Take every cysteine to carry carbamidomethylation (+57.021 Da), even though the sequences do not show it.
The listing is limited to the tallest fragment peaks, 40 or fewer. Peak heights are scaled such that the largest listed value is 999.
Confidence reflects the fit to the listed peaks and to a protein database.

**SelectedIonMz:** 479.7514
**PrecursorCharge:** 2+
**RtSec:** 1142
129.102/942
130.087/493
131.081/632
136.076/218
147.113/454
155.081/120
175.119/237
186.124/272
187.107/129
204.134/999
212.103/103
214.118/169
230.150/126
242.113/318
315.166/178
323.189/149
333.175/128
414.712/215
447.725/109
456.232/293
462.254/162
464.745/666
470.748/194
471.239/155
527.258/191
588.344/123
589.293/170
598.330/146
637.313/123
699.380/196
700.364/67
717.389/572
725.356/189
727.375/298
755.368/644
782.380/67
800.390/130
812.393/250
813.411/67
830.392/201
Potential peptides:
* (+26)-SQERVEGK (high)
Theoretical neutral mass: 957.4880 Da | Precursor mass error: +0.3 ppm | Cleavages seen: 6 of 7 | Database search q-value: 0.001 | Protein: Argininosuccinate synthase (ASS1, P00966) | Order taken from the database: S1-Q2
Marked peaks: 129.102: y1-H2O; 130.087: y1-NH3; 147.113: y1; 186.124: y2-H2O; 187.107: y2-NH3; 204.134: y2; 214.118: a2; 242.113: b2; 315.166: y3-H2O; 333.175: y3; 414.712: y7-NH3++; 470.748: parent-H2O++; 471.239: parent-NH3++; 527.258: b4; 588.344: y5; 699.380: y6-H2O; 700.364: y6-NH3; 717.389: y6; 727.375: a6; 755.368: b6; 812.393: b7

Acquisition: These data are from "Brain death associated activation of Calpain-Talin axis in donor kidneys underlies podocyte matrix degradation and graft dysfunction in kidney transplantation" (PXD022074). The sample comes from Homo sapiens. Conditions of this sample: run type: fraction series; material: kidney cortex biopsy, pooled; fraction: gel slice 14. Protein cleavage by trypsin. Measured on Q Exactive HF.